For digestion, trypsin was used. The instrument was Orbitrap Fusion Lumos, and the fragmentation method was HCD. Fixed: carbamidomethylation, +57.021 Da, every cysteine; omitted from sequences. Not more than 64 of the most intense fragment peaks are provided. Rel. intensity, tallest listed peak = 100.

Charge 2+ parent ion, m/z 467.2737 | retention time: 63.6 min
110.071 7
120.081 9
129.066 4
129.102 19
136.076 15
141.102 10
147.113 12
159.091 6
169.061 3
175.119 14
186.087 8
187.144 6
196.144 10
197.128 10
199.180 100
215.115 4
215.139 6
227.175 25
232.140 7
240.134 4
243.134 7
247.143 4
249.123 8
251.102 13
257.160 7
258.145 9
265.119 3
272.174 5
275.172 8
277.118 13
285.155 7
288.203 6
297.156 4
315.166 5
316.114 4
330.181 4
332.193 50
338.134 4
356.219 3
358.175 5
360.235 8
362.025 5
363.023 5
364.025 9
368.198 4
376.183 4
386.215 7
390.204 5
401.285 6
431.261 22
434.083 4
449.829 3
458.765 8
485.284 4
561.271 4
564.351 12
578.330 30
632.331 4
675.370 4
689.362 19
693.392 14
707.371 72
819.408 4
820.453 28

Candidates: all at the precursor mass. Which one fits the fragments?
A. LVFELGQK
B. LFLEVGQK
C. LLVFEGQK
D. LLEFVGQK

The answer is LLEFVGQK, option D. b and y ions matched to peaks: 5 for A, 5 for B, 6 for C and 9 for D.

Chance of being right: 99%
Peak annotations: 120.081 [imm F], 129.102 [y1-H2O], 147.113 [y1], 186.087 [internal GQ], 199.180 [a2], 215.139 [internal LE-CO], 227.175 [b2], 243.134 [internal LE], 247.143 [internal FV], 249.123 [internal EF-CO], 257.160 [y2-H2O], 258.145 [y2-NH3], 275.172 [y2], 277.118 [internal EF], 285.155 [internal VGQ], 315.166 [y3-NH3], 332.193 [y3], 356.219 [b3], 390.204 [internal LEF], 431.261 [y4], 458.765 [precursor-NH3^2], 578.330 [y5], 689.362 [y6-H2O], 707.371 [y6], 820.453 [y7]